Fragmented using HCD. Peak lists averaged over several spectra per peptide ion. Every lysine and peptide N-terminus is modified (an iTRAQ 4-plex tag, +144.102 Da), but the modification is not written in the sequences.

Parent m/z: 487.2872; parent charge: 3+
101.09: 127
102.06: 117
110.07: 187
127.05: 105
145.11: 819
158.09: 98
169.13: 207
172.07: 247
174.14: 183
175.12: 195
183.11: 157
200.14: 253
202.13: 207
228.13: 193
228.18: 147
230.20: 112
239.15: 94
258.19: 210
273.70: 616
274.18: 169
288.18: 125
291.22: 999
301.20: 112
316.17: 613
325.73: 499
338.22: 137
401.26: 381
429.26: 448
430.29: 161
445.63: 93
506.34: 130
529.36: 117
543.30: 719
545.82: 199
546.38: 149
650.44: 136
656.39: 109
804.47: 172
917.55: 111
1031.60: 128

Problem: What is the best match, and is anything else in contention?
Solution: GNINIEEVRK (confidence 0.99)

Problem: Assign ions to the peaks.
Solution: 102.06: imm. E | 145.11: whole tag | 174.14: a1 | 200.14: internal-NI-CO | 202.13: b1 | 228.13: internal-NI | 273.70: y3^2 | 288.18: a2 | 291.22: y1 | 316.17: b2 | 338.22: y4^2 | 401.26: a3 | 429.26: b3 | 430.29: y2-NH3 | 529.36: y3-NH3 | 543.30: b4 | 546.38: y3 | 656.39: b5 | 804.47: y5 | 917.55: y6 | 1031.60: y7

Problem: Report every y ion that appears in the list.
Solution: y1, y3, y4, y5, y6 and y7.

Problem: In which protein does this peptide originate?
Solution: Glycine dehydrogenase (decarboxylating) 1, mitochondrial (GLDP1, Q94B78), residues 694 to 703.

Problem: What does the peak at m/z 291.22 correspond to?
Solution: m/z 291.22 is identified as y1, representing the last residue (K), charge 1+.